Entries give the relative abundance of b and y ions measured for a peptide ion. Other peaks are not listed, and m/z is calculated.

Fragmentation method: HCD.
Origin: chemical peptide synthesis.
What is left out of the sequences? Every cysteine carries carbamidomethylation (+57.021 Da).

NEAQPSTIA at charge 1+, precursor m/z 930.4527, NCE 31
203.139 5 y2
244.093 100 b2
304.187 7 y3
315.130 63 b3
391.219 5 y4
443.188 18 b4
488.271 77 y5
540.241 3 b5
616.330 3 y6
728.321 2 b7
841.405 3 b8

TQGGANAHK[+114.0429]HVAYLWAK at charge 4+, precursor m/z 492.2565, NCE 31
147.113 43 y1
218.150 28 y2
230.114 31 b2
404.229 23 y3
517.313 9 y4
517.944 11 y12 3+
541.623 22 y13 3+
560.630 35 y14 3+
579.638 100 y15 3+
615.343 19 y9 2+
680.377 39 y5
683.873 26 y10 2+
719.391 23 y11 2+
751.414 53 y6
776.413 17 y12 2+
811.931 12 y13 2+
850.482 14 y7
987.541 8 y8

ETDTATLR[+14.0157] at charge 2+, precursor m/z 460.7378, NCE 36
189.135 64 y1
231.098 6 b2
302.219 26 y2
403.266 89 y3
474.303 100 y4
575.351 66 y5
690.378 62 y6
791.426 8 y7

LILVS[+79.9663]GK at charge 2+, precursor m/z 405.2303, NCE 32
147.113 40 y1
204.134 36 y2
227.175 100 b2
371.133 21 y3
470.201 8 y4
583.285 74 y5
696.369 18 y6

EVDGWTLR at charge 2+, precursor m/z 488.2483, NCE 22
175.119 14 y1
229.118 16 b2
288.169 3 y4 2+
288.203 17 y2
316.679 2 y5 2+
344.145 1 b3
374.193 17 y6 2+
389.251 100 y3
423.727 2 y7 2+
575.330 21 y4
632.352 31 y5
747.378 77 y6
846.447 2 y7

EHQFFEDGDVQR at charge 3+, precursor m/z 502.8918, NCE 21
175.119 9 y1
201.627 5 y3 2+
259.140 2 y4 2+
267.109 5 b2
287.651 6 y5 2+
303.178 27 y2
345.164 22 y6 2+
395.167 9 b3
402.246 30 y3
409.677 16 b6 2+
467.190 11 b7 2+
483.220 4 y8 2+
495.701 2 b8 2+
517.273 20 y4
542.236 43 b4
553.215 5 b9 2+
574.294 45 y5
689.304 100 b5
818.347 35 b6
933.374 4 b7
1105.422 4 b9

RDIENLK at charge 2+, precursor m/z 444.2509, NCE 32
147.113 37 y1
260.197 11 y2
272.135 6 b2
374.240 3 y3
385.219 12 b3
503.282 2 y4
514.262 39 b4
616.366 2 y5
628.305 100 b5
731.393 2 y6
741.389 23 b6

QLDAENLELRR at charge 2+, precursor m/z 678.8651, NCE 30
175.119 23 y1
242.150 5 b2
357.177 3 b3
400.741 15 y6 2+
428.214 1 b4
444.304 10 y3
465.262 3 y7 2+
500.780 100 y8 2+
558.294 12 y9 2+
573.347 1 y4
591.809 4 b10 2+
614.836 6 y10 2+
800.474 8 y6
1000.553 3 y8
1115.580 5 y9
1182.611 8 b10

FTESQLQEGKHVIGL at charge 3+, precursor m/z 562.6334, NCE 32
249.123 100 b2
378.166 7 b3
465.198 10 b4
611.351 24 y11 2+
654.867 52 y12 2+
719.388 75 y13 2+
769.912 61 y14 2+
980.552 31 y9
1221.695 5 y11
1308.727 6 y12

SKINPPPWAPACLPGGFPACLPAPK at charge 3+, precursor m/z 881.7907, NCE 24
244.166 4 y2
412.255 9 y4
427.234 9 y8 2+
443.261 5 b4
500.768 4 y9 2+
580.317 4 b11 2+
606.316 100 y12 2+
660.332 20 b12 2+
662.858 16 y13 2+
716.874 51 b13 2+
765.400 4 b14 2+
793.911 4 b15 2+
822.422 7 b16 2+
826.918 22 y16 2+
853.460 51 y8
862.437 7 y17 2+
895.956 13 b17 2+
920.499 4 b8
955.476 4 y18 2+
991.536 27 b9
1000.528 7 y9
1052.529 5 y20 2+
1057.550 7 y10
1101.055 9 y21 2+
1114.571 11 y11
1116.558 4 b21 2+
1165.085 4 b22 2+
1211.624 100 y12
1319.656 7 b12
1432.741 31 b13

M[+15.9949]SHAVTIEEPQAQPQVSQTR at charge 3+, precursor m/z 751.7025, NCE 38
175.119 11 y1
276.167 5 y2
372.134 7 b3
404.225 3 y3
408.222 11 y7 2+
443.171 16 b4
491.257 16 y4
542.239 22 b5
590.326 13 y5
620.326 2 y11 2+
643.287 12 b6
718.384 10 y6
756.371 9 b7
815.437 100 y7
885.413 15 b8
943.496 11 y8
1142.591 2 y10
1239.644 4 y11

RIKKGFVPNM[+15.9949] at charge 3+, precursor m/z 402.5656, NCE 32
166.053 33 y1
263.695 11 b4 2+
270.192 5 b2
280.096 5 y2
292.206 4 b5 2+
365.740 19 b6 2+
377.149 5 y3
398.287 16 b3
415.274 100 b7 2+
463.800 14 b8 2+
520.822 9 b9 2+
526.382 12 b4
583.404 6 b5
730.472 17 b6
829.541 28 b7